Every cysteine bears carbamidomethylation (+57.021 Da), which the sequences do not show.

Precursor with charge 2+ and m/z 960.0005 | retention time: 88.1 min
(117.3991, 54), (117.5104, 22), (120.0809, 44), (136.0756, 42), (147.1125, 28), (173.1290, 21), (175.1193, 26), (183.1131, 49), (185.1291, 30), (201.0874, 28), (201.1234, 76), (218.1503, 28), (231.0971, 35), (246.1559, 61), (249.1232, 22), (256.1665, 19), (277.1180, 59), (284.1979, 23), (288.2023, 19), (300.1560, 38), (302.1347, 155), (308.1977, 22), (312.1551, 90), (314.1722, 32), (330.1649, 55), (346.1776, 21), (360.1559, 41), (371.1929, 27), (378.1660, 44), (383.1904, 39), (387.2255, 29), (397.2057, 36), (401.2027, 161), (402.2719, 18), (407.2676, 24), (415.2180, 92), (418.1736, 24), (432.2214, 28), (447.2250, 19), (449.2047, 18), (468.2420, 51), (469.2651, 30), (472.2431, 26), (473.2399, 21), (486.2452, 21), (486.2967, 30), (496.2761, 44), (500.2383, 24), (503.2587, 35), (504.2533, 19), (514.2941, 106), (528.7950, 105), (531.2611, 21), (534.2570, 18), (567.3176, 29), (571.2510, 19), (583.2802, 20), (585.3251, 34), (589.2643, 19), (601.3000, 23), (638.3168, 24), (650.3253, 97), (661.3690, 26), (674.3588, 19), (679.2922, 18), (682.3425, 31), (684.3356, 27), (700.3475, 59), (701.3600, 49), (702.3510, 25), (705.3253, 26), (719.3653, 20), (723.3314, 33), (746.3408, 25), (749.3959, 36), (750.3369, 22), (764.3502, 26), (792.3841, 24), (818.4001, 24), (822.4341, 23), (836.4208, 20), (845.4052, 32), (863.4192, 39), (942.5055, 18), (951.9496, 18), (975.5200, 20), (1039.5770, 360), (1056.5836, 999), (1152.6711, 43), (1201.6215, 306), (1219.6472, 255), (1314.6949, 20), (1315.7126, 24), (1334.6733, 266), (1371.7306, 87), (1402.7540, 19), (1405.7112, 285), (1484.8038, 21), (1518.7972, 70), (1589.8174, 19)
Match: VTEALADYPPLVFAGEAR, almost certain, 99%
PTMs: none | Molecular formula: C88H135N21O27 | Theoretical neutral mass: 1917.9836 Da | Precursor error: +1.5 ppm | Intensity explained: 61% | Bonds covered: 13 of 17 | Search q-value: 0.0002 | Protein match: Phospho-2-dehydro-3-deoxyheptonate aldolase (AXG93_4346s1040, A0A176WRX1) | Protein positions: 107-124 | Measured neutral mass: 1917.986 Da | Order taken from the database: V1-T2, P9-L11, G15-E16
Explained peaks:
immonium F 120.0809
immonium Y 136.0756
a2 173.1290
y1 175.1193
b2-18 183.1131
internal AL 185.1291
internal EA 201.0874
b2 201.1234
internal TE 231.0971
y2 246.1559
internal ALA 256.1665
internal LAD 300.1560
internal TEA 302.1347
internal PPL 308.1977
b3-18 312.1551
internal EAL 314.1722
b3 330.1649
internal ALAD 371.1929
b4-18 383.1904
b4 401.2027
internal PPLV 407.2676
internal TEAL 415.2180
y4 432.2214
b5-18 496.2761
y5 503.2587
y10^2+ 528.7950
b6-18 567.3176
b6 585.3251
y6 650.3253
b7-18 682.3425
b7 700.3475
y7 749.3959
b8-18 845.4052
b8 863.4192
y9-17 942.5055
y10 1056.5836
y11 1219.6472
y12 1334.6733
y13 1405.7112
y14 1518.7972

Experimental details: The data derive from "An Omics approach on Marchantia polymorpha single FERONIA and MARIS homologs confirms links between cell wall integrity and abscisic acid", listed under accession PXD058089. Origin (species): Marchantia polymorpha. Sample conditions: run type: fraction series; material: thallus with rhizoids; pooled conditions: Tak-1, Tak-2, Mpfer-1, Mpmri-1; extract: strong cation exchange fractionation; fraction: SCX fraction 5. The digest was prepared with trypsin. MS/MS on Q Exactive Plus, fragmentation by HCD.